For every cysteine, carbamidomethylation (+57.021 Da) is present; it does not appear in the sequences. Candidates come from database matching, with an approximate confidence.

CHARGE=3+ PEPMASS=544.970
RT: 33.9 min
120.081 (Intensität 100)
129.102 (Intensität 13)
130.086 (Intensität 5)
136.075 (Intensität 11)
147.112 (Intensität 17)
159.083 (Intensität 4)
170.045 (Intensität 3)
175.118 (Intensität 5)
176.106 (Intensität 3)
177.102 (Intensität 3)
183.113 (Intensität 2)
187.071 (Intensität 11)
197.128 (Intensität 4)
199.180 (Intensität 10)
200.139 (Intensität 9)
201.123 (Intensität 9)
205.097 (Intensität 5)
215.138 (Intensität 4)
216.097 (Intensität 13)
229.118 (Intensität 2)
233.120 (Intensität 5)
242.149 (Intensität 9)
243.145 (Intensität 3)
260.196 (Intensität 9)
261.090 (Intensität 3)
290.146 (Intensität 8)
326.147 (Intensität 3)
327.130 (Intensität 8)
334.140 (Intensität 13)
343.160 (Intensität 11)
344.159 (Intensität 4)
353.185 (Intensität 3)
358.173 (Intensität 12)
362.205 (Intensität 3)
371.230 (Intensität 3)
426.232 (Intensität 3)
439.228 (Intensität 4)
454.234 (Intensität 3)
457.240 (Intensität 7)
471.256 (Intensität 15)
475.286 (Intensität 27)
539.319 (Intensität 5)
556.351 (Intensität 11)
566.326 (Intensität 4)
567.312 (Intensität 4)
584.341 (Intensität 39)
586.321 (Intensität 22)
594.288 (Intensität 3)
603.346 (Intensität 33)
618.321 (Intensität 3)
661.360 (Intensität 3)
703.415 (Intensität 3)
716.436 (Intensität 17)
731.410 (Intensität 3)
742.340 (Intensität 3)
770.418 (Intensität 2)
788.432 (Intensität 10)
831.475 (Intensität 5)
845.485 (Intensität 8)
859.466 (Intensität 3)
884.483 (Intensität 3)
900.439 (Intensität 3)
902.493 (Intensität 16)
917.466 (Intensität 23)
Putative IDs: {"KNDLIFGEIQSQIK": 0.65, "KNDIIFGEIQSQIK": 0.30}
The sequence fits with Ile and with Leu.
Assigned peaks, taking the likeliest candidate: 120.081 immonium F | 584.341 b_5 | 603.346 y_5 | 475.286 y_4 | 917.466 b_8 | 586.321 y_5-NH3 | 716.436 y_6 | 147.112 y_1 | 902.493 y_8 | 471.256 b_4 | 334.140 internal FGE | 129.102 y_1-H2O | 216.097 internal QS | 358.173 b_3 | 343.160 internal NDL | 187.071 internal GE | 788.432 b_7 | 260.196 y_2 | 201.123 internal DL-CO | 242.149 internal IQ | 845.485 y_7 | 457.240 internal IQSQ | 205.097 internal FG | 130.086 y_1-NH3 | 344.159 internal QSQ | 567.312 b_5-NH3 | 566.326 b_5-H2O | 900.439 b_8-NH3 | 884.483 y_8-H2O | 703.415 a_6 | 454.234 b_4-NH3 | 243.145 b_2 | 371.230 y_3-NH3 | 326.147 internal QSQ-H2O | 177.102 internal FG-CO | 731.410 b_6 | 229.118 internal DL | 770.418 b_7-H2O

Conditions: Sample organism: Musa AAB Group. Recorded for this sample: material: fruit pulp; extract: phenol extraction, ammonium acetate precipitation, tryptic digest. Digestion protease: trypsin. Instrument of acquisition: Q Exactive.